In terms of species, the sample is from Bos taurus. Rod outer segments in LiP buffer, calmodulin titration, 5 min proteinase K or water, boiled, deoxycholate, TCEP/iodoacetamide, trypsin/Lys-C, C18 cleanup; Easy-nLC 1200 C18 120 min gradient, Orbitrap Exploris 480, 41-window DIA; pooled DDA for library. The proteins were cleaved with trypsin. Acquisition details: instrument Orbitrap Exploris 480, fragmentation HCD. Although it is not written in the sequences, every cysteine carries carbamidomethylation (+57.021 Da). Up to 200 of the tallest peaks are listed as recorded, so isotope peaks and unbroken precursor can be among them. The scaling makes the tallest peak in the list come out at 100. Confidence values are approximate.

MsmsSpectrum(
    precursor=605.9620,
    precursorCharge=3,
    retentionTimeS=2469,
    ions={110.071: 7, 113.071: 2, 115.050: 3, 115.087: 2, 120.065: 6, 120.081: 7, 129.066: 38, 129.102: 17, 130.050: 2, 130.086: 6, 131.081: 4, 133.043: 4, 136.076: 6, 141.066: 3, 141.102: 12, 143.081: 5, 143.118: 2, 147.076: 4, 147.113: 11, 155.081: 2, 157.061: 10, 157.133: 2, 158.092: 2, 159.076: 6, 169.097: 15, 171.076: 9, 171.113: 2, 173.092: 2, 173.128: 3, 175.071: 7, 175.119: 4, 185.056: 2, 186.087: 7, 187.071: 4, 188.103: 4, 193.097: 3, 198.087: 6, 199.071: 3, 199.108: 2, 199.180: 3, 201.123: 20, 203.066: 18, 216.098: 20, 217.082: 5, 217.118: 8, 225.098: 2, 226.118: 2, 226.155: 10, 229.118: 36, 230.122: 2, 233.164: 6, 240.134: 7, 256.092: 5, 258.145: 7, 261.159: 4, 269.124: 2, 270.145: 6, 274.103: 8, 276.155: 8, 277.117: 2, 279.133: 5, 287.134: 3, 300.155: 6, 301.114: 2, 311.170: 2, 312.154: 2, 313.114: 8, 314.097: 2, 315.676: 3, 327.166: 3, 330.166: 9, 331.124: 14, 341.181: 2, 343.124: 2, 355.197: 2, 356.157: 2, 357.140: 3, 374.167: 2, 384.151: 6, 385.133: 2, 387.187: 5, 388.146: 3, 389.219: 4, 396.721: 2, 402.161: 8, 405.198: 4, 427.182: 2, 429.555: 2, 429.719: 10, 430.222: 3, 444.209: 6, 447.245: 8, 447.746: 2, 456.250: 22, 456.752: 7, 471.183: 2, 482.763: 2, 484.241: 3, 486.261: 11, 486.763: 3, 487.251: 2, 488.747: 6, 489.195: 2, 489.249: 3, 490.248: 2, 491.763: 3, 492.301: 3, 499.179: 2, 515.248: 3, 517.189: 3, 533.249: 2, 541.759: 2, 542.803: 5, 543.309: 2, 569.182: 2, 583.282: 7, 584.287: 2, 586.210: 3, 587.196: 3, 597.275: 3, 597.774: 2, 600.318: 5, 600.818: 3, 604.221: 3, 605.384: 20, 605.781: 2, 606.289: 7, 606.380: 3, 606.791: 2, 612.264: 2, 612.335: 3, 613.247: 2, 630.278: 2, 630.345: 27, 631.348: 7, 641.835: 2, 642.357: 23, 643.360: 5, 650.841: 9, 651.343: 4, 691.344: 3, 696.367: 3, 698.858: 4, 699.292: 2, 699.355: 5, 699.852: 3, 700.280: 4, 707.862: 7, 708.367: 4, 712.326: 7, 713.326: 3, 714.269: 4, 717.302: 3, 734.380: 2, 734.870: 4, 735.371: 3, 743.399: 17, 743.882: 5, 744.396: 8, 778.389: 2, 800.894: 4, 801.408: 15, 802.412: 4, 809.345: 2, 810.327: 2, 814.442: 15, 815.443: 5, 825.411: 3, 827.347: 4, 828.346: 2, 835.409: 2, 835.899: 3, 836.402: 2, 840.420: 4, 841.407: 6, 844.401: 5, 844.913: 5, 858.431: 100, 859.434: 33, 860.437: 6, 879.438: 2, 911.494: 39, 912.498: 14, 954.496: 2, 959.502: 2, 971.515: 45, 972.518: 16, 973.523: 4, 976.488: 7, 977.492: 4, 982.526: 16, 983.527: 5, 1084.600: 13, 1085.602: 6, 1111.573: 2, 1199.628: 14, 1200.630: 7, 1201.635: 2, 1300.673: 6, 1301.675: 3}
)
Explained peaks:
  147.113 y1 +K
  276.155 y2 +E
  405.198 y3 +E
  630.345 y5 +PK
  315.676 y5^2+
  801.408 y7 +GN
  858.431 y8 +G
  429.719 y8^2+
  971.515 y9 +I
  486.261 y9^2+
  1084.600 y10 +L
  542.803 y10^2+
  1199.628 y11 +D
  600.318 y11^2+
  1300.673 y12 +T
  650.841 y12^2+
  707.862 y13^2+ +N
  800.894 y15^2+ +DA
  129.066 b2 +GA
  216.098 b3 +S
  331.124 b4 +D
  402.161 b5 +A
  129.102 y1-H2O
  130.086 y1-NH3
  258.145 y2-H2O
  387.187 y3-H2O
  612.335 y5-H2O
  840.420 y8-H2O
  841.407 y8-NH3
  954.496 y9-NH3
  641.835 y12-H2O^2+
  698.858 y13-H2O^2+
  699.355 y13-NH3^2+
  734.380 y14-H2O^2+
  734.870 y14-NH3^2+
  835.409 y16-H2O^2+
  835.899 y16-NH3^2+
  198.087 b3-H2O
  313.114 b4-H2O
  384.151 b5-H2O
  499.179 b6-NH3
  714.269 b8-H2O
  827.347 b9-H2O
  188.103 a3
  374.167 a5
  115.050 internal GG
  131.081 internal AS-CO
  141.066 internal AS-H2O
  143.118 internal IG-CO
  158.092 internal AN-CO
  159.076 internal AS
  171.113 internal IG
  175.071 internal SD-CO
  185.056 internal SD-H2O
  186.087 internal AN
  187.071 internal DA
  199.071 internal TD-H2O
  201.123 internal DL-CO
  203.066 internal SD
  217.082 internal TD
  226.155 internal PK
  229.118 internal DL
  256.092 internal ASD-H2O
  269.124 internal GNP
  274.103 internal ASD
  287.134 internal ANT
  301.114 internal DAN
  312.154 internal TDL-H2O
  330.166 internal TDL
  355.197 internal PKE
  388.146 internal SDAN
  444.209 internal NTDL
  484.241 internal PKEE
  230.122 internal DL isotope
  430.222 y8^2+ isotope
  486.763 y9^2+ isotope
  543.309 y10^2+ isotope
  600.818 y11^2+ isotope
  631.348 y5 isotope
  651.343 y12^2+ isotope
  699.852 y13-NH3^2+ isotope
  708.367 y13^2+ isotope
  735.371 y14-NH3^2+ isotope
  802.412 y7 isotope
  828.346 b9-H2O isotope
  836.402 y16-NH3^2+ isotope
  859.434 y8 isotope
  860.437 y8 2nd isotope
  972.518 y9 isotope
  973.523 y9 2nd isotope
  1085.602 y10 isotope
  1200.630 y11 isotope
  1201.635 y11 2nd isotope
  1301.675 y12 isotope
Leading candidate: GASDANTDLIGGNPKEEK
Certainty: confident
Theoretical neutral mass: 1814.8646 Da
Precursor mass error: -0.3 ppm
Explained intensity: 59%
Backbone bonds with an ion: 14 of 17
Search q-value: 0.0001
Protein match: Monocarboxylate transporter 1 (SLC16A1, Q3MHW6)
Residues: 225-242
Species: Bos taurus
Stretches of unproven order: G1-A2, G12-N13, P14-K15